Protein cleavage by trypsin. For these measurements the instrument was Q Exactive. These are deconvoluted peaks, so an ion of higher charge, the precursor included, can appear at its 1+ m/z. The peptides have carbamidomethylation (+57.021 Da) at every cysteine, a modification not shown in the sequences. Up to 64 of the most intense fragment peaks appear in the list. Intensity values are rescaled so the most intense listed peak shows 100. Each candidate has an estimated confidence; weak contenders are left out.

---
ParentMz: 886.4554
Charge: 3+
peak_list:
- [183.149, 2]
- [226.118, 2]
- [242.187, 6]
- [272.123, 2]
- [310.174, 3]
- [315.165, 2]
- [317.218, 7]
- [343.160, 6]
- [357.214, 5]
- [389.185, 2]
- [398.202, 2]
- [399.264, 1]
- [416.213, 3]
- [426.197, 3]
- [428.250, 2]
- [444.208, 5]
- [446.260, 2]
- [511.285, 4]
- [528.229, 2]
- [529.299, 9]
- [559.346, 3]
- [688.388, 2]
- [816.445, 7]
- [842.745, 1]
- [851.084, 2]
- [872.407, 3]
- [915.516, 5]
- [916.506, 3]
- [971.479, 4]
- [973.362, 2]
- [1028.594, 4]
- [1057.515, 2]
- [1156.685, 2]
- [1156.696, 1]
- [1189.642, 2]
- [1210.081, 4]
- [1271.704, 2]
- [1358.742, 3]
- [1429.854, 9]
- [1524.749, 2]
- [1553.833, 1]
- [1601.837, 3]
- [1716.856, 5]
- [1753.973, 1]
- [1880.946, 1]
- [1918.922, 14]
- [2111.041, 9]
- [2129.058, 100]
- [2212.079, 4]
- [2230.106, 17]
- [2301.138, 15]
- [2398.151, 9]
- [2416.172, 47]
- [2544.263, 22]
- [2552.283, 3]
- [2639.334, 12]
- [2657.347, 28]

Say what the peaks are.
242.187 -> b2, 315.165 -> int KDA, 317.218 -> y3, 357.214 -> b3, 416.213 -> int KDAT, 428.250 -> b4, 446.260 -> y4, 511.285 -> b5-H2O, 528.229 -> int PISDD, 529.299 -> b5, 559.346 -> y5, 688.388 -> y6, 816.445 -> y7, 915.516 -> y8, 1028.594 -> y9, 1156.696 -> y10, 1271.704 -> y11, 1358.742 -> y12, 1601.837 -> y14, 1716.856 -> y15, 1918.922 -> y17, 2111.041 -> y19-H2O, 2129.058 -> y19, 2212.079 -> b20, 2230.106 -> y20, 2301.138 -> y21, 2398.151 -> b22, 2416.172 -> y22, 2544.263 -> y23, 2657.347 -> p

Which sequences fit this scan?
IKDATPISDDNESDKLVQELEGLK
Confidence in the match: confident, 99%

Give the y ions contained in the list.
y3, y4, y5, y6, y7, y8, y9, y10, y11, y12, y14, y15, y17, y19, y20, y21, y22 and y23.